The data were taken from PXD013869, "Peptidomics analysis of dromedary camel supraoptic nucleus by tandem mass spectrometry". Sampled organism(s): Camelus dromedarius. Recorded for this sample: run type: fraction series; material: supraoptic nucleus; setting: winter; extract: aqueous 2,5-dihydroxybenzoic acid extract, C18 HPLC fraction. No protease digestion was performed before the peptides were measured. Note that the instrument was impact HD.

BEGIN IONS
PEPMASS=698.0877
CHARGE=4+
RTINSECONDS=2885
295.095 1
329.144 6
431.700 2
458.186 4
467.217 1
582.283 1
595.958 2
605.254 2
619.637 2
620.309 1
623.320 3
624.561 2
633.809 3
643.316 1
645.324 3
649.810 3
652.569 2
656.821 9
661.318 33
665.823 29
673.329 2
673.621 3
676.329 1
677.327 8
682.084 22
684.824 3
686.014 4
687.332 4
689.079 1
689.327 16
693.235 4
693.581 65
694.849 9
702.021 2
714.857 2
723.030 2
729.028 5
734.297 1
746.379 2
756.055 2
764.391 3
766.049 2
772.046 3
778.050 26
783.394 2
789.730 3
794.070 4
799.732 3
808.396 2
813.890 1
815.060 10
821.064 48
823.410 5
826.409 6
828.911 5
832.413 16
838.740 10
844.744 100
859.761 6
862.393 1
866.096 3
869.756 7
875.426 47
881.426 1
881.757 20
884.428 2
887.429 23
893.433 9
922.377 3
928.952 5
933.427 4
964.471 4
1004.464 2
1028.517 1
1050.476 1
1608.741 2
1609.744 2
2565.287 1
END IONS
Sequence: [+42.0106]-SQAEFEKAAEEVKHLKTKPADDEM[+15.9949] (prob. 0.99)
Elemental formula: C119H189N31O44S
Precursor error: -0.3 ppm
Bond coverage: 19 of 23
From protein: Acyl-CoA-binding protein (Cadr_000006694, A0A5N4E7I5)
Protein positions: 2-25
Organism: Camelus dromedarius
Neutral mass: 2788.322 Da
Identified fragments:
844.744 y22 3+
693.581 parent-H2O 4+
821.064 y21 3+
875.426 b23 3+
665.823 y23 4+
778.050 y20 3+
887.429 y23 3+
682.084 parent-CH4SO 4+
832.413 b22 3+
893.433 y15 2+
329.144 b3
828.911 y14 2+
928.952 y16 2+
729.028 y19 3+
964.471 y17 2+
686.014 y18 3+
693.235 y6
458.186 b4
794.070 b21 3+
933.427 b8
764.391 y13 2+
623.320 b16 3+
922.377 y8
633.809 y22 4+
714.857 y12 2+
619.637 y16 3+
431.700 b7 2+
884.428 y15-H2O 2+
1004.464 b9
1609.744 b14-NH3
605.254 b5
595.958 y15 3+
467.217 b8 2+
643.316 y17 3+
582.283 y10 2+
1050.476 y9
734.297 b6
813.890 b14 2+
862.393 b7
1028.517 y18 2+
295.095 y2